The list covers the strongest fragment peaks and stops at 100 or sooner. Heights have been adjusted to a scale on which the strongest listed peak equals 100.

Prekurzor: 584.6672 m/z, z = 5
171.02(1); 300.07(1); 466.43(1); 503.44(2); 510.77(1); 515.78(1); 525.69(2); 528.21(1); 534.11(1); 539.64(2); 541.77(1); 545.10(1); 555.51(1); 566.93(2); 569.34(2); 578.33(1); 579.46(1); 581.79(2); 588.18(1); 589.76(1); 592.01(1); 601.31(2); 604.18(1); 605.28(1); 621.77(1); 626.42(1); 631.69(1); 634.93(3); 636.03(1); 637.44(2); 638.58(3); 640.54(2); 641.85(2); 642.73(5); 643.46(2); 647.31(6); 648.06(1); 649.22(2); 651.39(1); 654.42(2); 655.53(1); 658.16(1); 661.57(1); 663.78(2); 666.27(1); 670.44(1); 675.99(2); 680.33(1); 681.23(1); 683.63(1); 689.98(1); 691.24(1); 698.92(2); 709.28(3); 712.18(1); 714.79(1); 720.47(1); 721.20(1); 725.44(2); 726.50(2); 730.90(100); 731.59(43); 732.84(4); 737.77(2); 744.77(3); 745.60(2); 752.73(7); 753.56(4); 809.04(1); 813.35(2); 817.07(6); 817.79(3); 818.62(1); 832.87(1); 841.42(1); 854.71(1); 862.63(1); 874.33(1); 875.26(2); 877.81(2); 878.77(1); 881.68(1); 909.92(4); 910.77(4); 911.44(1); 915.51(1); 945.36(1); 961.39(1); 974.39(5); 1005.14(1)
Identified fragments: y5 (642.73) | y8 (909.92) | b6 (525.69)
Candidate: VAEPGAEATSSTGEESGSEHPPAVPM(ox)HNK (90%)
Calculated mass: 2918.2988 Da | Precursor error: +0.3 ppm | Share of listed intensity explained: 4% | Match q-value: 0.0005 | Protein: Ribosomal RNA processing protein 1 homolog B (RRP1B, Q14684) | Location: 443-471 | Residues the ladder does not order: V1-A6, E7-P21, P22-V24, P25-K29

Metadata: Sample species: Homo sapiens. Recorded for this sample: strain: HEK293 Flp-In T-REx; material: centrosome-nucleus complexes; extract: streptavidin pull-down (BioID). Enzyme used for proteolysis: trypsin. These are CID spectra acquired on Orbitrap Fusion. Fragment masses are of low resolution, good to about 0.5 m/z.